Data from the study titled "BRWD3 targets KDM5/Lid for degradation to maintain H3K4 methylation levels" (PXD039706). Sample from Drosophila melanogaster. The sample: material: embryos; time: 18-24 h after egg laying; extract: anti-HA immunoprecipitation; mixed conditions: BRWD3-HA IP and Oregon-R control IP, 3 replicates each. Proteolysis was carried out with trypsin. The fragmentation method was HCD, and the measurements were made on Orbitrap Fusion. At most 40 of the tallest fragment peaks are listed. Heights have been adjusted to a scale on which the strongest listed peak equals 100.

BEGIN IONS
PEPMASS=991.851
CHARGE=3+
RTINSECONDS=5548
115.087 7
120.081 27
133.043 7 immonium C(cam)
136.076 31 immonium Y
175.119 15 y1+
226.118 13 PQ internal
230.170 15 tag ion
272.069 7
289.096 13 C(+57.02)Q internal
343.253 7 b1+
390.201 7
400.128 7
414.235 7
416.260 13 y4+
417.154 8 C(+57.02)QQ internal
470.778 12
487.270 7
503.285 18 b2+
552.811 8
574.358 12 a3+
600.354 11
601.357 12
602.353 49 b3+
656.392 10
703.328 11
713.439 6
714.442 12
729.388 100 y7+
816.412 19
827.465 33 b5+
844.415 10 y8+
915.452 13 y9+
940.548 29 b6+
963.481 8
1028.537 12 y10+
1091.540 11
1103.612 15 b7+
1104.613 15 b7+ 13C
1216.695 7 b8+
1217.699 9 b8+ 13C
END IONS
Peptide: (+229.16)-LC(+57.02)VPQIYLAEC(+57.02)QQLLADPSEAGIR
Match confidence: firm, 99%
Modified residues: a TMT 6/10/11-plex tag on the N-terminus, carbamidomethylation on C2 and carbamidomethylation on C11; Elemental formula: C127[13C]4H214N33[15N]O40S2; Theoretical neutral mass: 2972.5303 Da; Explained intensity: 70%; Bond coverage: 13 of 23; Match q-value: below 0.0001; Order not shown by the fragments: P4-Q5, A9-L14, P18-E20, A21-I23